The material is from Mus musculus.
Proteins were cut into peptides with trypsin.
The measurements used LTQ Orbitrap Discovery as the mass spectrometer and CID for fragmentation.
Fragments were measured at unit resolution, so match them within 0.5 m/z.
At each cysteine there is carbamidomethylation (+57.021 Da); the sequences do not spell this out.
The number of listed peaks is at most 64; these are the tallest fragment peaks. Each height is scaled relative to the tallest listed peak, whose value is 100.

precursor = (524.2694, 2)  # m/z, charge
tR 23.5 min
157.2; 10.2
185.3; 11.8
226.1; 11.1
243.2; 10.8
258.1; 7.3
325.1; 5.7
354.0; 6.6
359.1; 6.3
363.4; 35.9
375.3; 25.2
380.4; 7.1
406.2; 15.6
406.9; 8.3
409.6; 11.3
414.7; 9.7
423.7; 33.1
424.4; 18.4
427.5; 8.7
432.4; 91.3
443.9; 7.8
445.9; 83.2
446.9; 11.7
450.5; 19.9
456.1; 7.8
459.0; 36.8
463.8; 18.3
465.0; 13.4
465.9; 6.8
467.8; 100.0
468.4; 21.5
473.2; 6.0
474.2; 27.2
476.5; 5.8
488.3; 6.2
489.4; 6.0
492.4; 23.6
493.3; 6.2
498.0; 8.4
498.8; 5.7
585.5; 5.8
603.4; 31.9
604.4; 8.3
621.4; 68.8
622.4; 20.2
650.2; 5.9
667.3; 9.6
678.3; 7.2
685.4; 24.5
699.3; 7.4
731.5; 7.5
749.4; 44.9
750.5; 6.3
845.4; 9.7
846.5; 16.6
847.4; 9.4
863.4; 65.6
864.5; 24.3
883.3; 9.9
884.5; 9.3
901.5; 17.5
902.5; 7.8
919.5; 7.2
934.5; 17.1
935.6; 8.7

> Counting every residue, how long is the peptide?
Residue count: 9.

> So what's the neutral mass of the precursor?
1046.524 Da, which is the difference m/z − 1.00728 multiplied by 2.

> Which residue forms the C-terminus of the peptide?
Lysine (K)

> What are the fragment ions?
y3: 363.4
y4: 492.4
y5: 621.4
y6: 749.4
y6(2+): 375.3
y7: 863.4
y7(2+): 432.4
y8: 934.5
y8(2+): 467.8
b2: 185.3
b4: 427.5
b6: 685.4
b8: 901.5
y6-H2O: 731.5
y7-NH3: 846.5
b6-H2O: 667.3
a2: 157.2
y4 13C: 493.3
y5 13C: 622.4
y6 13C: 750.5
y7-NH3 13C: 847.4
y7 13C: 864.5
b8 13C: 902.5
y8 13C: 935.6

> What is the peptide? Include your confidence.
LANKEESEK (confidence 99%)